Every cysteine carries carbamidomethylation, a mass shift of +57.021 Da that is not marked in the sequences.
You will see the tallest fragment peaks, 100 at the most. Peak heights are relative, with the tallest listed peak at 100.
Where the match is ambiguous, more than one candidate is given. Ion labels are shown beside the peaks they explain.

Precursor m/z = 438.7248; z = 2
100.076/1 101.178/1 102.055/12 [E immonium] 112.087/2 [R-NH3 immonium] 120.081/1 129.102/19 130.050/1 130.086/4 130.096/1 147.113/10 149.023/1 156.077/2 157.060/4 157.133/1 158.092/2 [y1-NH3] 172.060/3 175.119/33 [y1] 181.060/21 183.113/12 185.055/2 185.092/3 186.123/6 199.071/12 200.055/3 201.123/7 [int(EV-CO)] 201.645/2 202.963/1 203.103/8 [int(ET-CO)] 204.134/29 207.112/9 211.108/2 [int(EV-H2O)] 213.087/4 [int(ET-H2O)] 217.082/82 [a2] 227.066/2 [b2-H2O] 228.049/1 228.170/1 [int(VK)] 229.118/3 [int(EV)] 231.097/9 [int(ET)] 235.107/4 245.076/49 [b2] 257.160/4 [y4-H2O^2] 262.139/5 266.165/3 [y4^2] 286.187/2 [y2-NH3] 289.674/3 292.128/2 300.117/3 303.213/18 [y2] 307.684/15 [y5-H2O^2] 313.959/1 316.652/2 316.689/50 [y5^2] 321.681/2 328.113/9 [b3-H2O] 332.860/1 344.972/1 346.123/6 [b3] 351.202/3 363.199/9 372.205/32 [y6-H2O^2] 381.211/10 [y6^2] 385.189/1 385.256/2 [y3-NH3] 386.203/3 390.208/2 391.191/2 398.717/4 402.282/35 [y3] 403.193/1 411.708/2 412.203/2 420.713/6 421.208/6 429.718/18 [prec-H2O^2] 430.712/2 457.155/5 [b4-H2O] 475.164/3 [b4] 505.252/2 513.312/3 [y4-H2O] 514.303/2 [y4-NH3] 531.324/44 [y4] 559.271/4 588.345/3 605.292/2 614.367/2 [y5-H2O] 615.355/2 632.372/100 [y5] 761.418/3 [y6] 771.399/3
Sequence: DETEVKR, probability 0.99
Chemical formula: C35H61N11O15
Precursor mass error: +0.2 ppm
Bonds covered: 6 of 6
Observed mass: 875.435 Da

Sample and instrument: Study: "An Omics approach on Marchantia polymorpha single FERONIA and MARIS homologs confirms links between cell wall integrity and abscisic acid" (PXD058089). Source species: Marchantia polymorpha. Proteins were proteolysed with trypsin. Fragmentation was carried out by HCD, with Q Exactive Plus as the instrument.